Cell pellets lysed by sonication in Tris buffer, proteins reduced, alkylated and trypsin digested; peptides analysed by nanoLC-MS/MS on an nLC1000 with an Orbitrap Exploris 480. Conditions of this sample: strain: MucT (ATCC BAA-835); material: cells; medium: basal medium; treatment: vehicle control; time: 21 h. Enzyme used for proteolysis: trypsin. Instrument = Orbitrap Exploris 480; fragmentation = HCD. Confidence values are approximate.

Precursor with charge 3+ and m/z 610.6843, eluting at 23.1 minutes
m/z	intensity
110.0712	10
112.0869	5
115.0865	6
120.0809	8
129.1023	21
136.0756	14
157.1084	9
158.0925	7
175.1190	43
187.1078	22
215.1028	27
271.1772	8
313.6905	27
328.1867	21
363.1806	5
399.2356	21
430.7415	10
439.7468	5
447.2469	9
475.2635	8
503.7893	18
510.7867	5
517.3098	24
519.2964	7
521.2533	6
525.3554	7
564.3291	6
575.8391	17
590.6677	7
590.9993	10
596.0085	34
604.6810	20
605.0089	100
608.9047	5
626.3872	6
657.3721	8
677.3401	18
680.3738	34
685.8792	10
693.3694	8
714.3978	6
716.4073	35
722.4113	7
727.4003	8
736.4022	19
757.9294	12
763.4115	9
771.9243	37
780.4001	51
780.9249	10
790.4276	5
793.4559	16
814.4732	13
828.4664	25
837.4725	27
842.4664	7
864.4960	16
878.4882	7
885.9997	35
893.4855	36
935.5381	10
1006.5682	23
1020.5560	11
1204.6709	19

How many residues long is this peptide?
The peptide is 17 residues long.

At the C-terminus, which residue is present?
That is arginine (R).

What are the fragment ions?
175.1190 is y1, 517.3098 is y5, 680.3738 is y6, 793.4559 is y7, 864.4960 is y8, 935.5381 is y9, 1006.5682 is y10, 503.7893 is y10²⁺, 1204.6709 is y12, 716.4073 is y14²⁺, 780.9249 is y15²⁺, 837.4725 is y16²⁺, 399.2356 is b3, 313.6905 is b5²⁺, 519.2964 is b10²⁺, 575.8391 is b11²⁺, 657.3721 is b12²⁺, 685.8792 is b13²⁺, 736.4022 is b14²⁺, 771.9243 is b15²⁺, 828.4664 is b16²⁺, 157.1084 is y1-H2O, 158.0925 is y1-NH3, 271.1772 is y2-NH3, 878.4882 is b8-NH3, 439.7468 is b8-NH3²⁺, 475.2635 is b9-NH3²⁺, 1020.5560 is b10-NH3, 510.7867 is b10-NH3²⁺, 727.4003 is b14-H2O²⁺, 763.4115 is b15-NH3²⁺, 604.6810 is prec-H2O³⁺, 605.0089 is prec-NH3³⁺, 112.0869 is Imm-R-NH3, 136.0756 is Imm-Y

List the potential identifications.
{"RIEARPTAAALYGTALR": 0.99}